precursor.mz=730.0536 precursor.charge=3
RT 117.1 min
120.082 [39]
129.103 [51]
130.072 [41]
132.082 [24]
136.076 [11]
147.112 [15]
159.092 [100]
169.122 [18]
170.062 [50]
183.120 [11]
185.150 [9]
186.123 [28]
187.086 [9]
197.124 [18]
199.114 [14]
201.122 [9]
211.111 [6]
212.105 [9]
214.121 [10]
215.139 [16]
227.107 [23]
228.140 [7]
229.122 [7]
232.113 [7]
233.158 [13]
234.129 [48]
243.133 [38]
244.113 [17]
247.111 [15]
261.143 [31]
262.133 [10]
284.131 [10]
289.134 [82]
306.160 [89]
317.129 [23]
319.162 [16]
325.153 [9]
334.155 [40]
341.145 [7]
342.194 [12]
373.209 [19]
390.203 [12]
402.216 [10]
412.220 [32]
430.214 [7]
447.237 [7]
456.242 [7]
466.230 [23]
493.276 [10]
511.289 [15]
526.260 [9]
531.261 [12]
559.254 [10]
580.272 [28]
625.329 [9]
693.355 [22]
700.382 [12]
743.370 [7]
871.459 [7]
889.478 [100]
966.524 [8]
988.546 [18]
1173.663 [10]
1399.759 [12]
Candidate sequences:
  WFLEVNPEGKVPVINFGDK - 99%
Formula: C104H154N24O28; Calculated mass: 2187.1364 Da; Bond coverage: 11 of 18; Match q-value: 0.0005; Neutral mass: 2187.139 Da; Order taken from the database: W1-F2, E4-N6, P7-E8, G9-K10, P12-V13, G17-D18
Marked peaks: [(159.09, "immonium W"), (889.48, "y8"), (306.16, "a2"), (129.10, "y1-H2O"), (334.16, "b2"), (120.08, "immonium F"), (412.22, "int. PEGK"), (580.27, "y5"), (466.23, "y4"), (693.36, "y6"), (988.55, "y9"), (319.16, "y3"), (511.29, "int. PEGKV"), (147.11, "y1"), (700.38, "y13(2+)"), (1399.76, "y13"), (390.20, "int. FLE"), (1173.66, "y11"), (447.24, "b3"), (871.46, "y16(2+)"), (341.15, "int. NPE"), (456.24, "int. LEVN")]

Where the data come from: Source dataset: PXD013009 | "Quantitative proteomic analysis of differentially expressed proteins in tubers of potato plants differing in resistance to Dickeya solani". Biological source: Solanum tuberosum. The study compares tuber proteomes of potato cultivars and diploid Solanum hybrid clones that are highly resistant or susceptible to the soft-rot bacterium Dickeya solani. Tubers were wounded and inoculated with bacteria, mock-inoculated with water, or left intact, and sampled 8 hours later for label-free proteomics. Sample details: material: tuber tissue. The protease here was trypsin. Analysis was carried out on Q Exactive.